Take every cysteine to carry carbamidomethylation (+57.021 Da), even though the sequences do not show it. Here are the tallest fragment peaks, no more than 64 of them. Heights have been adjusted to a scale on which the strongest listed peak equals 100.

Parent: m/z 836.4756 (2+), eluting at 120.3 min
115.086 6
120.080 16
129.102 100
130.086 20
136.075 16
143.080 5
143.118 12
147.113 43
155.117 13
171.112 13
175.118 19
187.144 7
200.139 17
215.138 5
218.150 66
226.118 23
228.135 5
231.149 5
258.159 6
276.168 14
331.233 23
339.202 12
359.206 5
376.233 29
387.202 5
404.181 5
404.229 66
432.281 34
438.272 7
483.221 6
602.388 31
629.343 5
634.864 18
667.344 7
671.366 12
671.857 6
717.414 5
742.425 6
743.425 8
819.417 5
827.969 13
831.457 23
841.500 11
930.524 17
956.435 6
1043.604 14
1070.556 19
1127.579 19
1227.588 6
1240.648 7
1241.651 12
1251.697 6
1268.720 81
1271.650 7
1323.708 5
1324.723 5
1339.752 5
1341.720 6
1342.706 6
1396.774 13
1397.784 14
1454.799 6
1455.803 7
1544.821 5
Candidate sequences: {"KFGAPQIVNDGITIAK": 0.99}
Modifications: none | Chemical formula: C76H126N20O22 | Calculated monoisotopic mass: 1670.9356 Da | Error: +0.7 ppm | Cleavages seen: 13 of 15 | Observed mass: 1670.937 Da | Order not shown by the fragments: K1-F2, P5-Q6
Annotation: 147.11 is y1, 218.15 is y2, 331.23 is y3, 432.28 is y4, 602.39 is y6, 717.41 is y7, 831.46 is y8, 930.52 is y9, 1043.60 is y10, 1268.72 is y12, 634.86 is y12 2+, 1339.75 is y13, 1396.77 is y14, 276.17 is b2, 404.23 is b4, 629.34 is b6, 742.43 is b7, 841.50 is b8, 1070.56 is b10, 1127.58 is b11, 1341.72 is b13, 671.37 is b13 2+, 1454.80 is b14, 129.10 is y1-H2O, 130.09 is y1-NH3, 200.14 is y2-H2O, 1251.70 is y12-NH3, 258.16 is b2-H2O, 387.20 is b4-NH3, 1323.71 is b13-H2O, 376.23 is a4, 827.97 is precursor-NH3 2+, 143.12 is internal GI-CO, 171.11 is internal GI, 187.14 is internal IT-CO, 215.14 is internal IT, 226.12 is internal PQ, 339.20 is internal PQI, 438.27 is internal PQIV, 667.34 is internal PQIVND, 120.08 is imm F, 1397.78 is y14 13C, 1455.80 is b14 13C

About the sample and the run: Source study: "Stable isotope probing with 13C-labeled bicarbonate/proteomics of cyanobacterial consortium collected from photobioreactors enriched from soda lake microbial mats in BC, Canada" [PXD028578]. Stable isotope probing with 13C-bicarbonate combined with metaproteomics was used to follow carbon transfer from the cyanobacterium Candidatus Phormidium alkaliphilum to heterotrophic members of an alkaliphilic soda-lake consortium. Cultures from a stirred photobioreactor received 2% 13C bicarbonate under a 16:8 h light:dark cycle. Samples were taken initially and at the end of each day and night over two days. Sample details: organism: cyanobacterial consortium (Candidatus Phormidium alkaliphilum with heterotrophic bacteria); material: cell pellet; treatment: 13C-bicarbonate (2% 13C); setting: stirred photobioreactor, 16:8 h light:dark. Digest: trypsin. Precursors were fragmented using HCD; instrument: Q Exactive.